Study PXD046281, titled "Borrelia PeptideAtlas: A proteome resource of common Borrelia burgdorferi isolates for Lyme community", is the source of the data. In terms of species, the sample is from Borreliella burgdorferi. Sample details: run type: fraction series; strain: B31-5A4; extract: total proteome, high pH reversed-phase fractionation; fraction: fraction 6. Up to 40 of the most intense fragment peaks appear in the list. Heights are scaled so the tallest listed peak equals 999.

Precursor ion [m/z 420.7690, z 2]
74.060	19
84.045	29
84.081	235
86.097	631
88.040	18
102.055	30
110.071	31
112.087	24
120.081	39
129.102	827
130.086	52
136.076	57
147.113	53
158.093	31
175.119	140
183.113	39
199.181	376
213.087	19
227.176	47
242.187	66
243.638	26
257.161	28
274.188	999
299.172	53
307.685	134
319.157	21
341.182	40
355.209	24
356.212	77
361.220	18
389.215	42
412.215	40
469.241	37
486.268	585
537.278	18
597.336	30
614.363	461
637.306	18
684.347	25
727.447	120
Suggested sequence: KILPN[+0.9840]RV (prob. 99%)
PTMs: deamidation on N5
Measured neutral mass: 839.523 Da
Stretches of unproven order: K1-I2, R6-V7
Fragment assignments:
  84.081 imm K-17
  86.097 imm L/I
  112.087 imm R-17
  199.181 int. IL-28
  213.087 int. PN[+0.9840]
  227.176 int. IL
  242.187 b2
  243.638 y4^2+
  257.161 y2-17
  274.188 y2
  389.215 y3
  469.241 y4-17
  486.268 y4